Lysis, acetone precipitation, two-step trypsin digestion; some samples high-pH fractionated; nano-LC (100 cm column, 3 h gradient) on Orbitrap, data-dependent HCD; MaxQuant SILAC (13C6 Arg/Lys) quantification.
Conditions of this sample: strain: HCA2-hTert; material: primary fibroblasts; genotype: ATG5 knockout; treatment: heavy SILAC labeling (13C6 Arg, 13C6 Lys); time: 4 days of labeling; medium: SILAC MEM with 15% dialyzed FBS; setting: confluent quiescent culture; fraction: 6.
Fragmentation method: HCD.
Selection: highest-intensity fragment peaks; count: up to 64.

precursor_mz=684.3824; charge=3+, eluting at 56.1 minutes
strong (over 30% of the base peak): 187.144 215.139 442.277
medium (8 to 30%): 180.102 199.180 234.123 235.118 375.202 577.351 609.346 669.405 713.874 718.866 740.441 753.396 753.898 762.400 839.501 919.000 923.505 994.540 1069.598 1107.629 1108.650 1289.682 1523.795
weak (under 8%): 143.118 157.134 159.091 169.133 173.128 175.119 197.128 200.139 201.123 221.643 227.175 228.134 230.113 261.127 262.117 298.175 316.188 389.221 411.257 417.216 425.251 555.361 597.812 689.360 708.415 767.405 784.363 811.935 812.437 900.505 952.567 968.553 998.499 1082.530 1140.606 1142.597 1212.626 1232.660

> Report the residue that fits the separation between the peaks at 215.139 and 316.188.
A gap of 101.049 fits threonine (T), residue mass 101.048.

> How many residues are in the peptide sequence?
19 residues.

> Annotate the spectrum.
175.119  y(1)
442.277  y(4)
221.643  y(4)^2
555.361  y(5)
669.405  y(6)
740.441  y(7)
839.501  y(8)
968.553  y(9)
1069.598  y(10)
1232.660  y(11)
1289.682  y(12)
713.874  y(13)^2
1523.795  y(14)
762.400  y(14)^2
811.935  y(15)^2
919.000  y(17)^2
215.139  b(2)
316.188  b(3)
1212.626  b(11)
425.251  y(4)-NH3
753.396  y(14)-H2O^2
197.128  b(2)-H2O
298.175  b(3)-H2O
411.257  b(4)-H2O
597.812  b(11)-H2O^2
187.144  a(2)
200.139  int. NI-CO
228.134  int. NI
235.118  int. PH
753.898  y(14)-H2O^2 M+1
812.437  y(15)^2 M+1

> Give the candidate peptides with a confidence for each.
TLTIVPHGYTEVANIPVAR
Estimated probability: 99%